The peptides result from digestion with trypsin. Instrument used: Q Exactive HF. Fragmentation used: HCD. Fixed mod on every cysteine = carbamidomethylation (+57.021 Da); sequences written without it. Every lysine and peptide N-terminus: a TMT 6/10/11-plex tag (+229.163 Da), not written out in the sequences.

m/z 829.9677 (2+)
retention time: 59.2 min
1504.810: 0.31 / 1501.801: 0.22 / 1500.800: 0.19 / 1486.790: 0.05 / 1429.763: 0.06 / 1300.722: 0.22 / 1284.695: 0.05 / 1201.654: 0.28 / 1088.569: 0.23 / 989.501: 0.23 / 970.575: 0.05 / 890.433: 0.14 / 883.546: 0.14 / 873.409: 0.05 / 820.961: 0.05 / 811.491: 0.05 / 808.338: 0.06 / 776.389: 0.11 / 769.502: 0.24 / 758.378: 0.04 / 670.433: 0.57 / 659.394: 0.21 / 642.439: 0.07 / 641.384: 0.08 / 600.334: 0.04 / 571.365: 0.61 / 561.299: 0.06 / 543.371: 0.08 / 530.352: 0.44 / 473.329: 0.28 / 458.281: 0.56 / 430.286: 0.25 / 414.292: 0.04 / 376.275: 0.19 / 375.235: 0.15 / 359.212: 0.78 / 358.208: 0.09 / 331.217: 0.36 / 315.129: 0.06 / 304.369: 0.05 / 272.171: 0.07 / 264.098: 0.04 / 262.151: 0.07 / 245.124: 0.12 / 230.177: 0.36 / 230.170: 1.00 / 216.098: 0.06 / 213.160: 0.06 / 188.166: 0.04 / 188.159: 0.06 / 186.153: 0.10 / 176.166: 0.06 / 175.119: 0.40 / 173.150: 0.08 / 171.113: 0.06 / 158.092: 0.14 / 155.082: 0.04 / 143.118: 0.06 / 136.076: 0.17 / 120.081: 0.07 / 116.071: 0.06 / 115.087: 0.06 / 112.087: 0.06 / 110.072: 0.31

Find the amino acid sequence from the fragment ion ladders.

Precursor at m/z 829.9677 and 2+, hence neutral mass 1657.921 Da.

Take water plus a proton (19.018) as the start and read the y series from the C-terminus:
y1 175.119: +156.101 = R
y2 262.151: +87.032 = S
y3 375.235: +113.084 = L/I
y ion 561.299: +186.064 = a mass that would fit W, or A + D, or E + G
y ion 776.389: +215.090 = a mass that would fit N + T, or Q + S
y ion 890.433: +114.044 = N
y ion 989.501: +99.068 = V
y ion 1088.569: +99.068 = V
y ion 1201.654: +113.085 = L/I
y ion 1300.722: +99.068 = V
Step from the last y ion to MH+: 358.21 = E with the terminal +229.16

With a proton (1.007) as the starting point, the b ladder from the N-terminus reads:
b1 359.212: +358.205 = E with the terminal +229.16
b2 458.281: +99.069 = V
b3 571.365: +113.084 = L/I
b4 670.433: +99.068 = V
b5 769.502: +99.069 = V
b6 883.546: +114.044 = N
b7 970.575: +87.029 = S
b ion 1284.695: +314.120 = a mass that would fit Q + W
Spacing between the final b ion and MH+ minus water: 356.22 = an unresolved gap

Joining the ladders at b 970.575 and y 561.299: 128.06 = Q

Sequence with mass gaps: EVLVVNSQ<186.064>LSR. L = Leu or Ile.

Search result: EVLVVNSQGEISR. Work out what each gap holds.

186.064: GE, 186.064 by calculation
The peptide's calculated mass is 1657.920 Da.

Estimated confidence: 99%
Annotated peaks:
mz,ion
175.119,y1
262.151,y2
375.235,y3
561.299,y5
776.389,y7
890.433,y8
989.501,y9
1088.569,y10
1201.654,y11
1300.722,y12
359.212,b1
458.281,b2
571.365,b3
670.433,b4
769.502,b5
883.546,b6
970.575,b7
1284.695,b10
158.092,y1-NH3
245.124,y2-NH3
358.208,y3-NH3
758.378,y7-H2O
873.409,y8-NH3
331.217,a1
430.286,a2
543.371,a3
642.439,a4
820.961,precursor-H2O^2
213.160,int(VL)
216.098,int(SQ)
315.129,int(QGE)
112.087,imm R-NH3
230.170,whole tag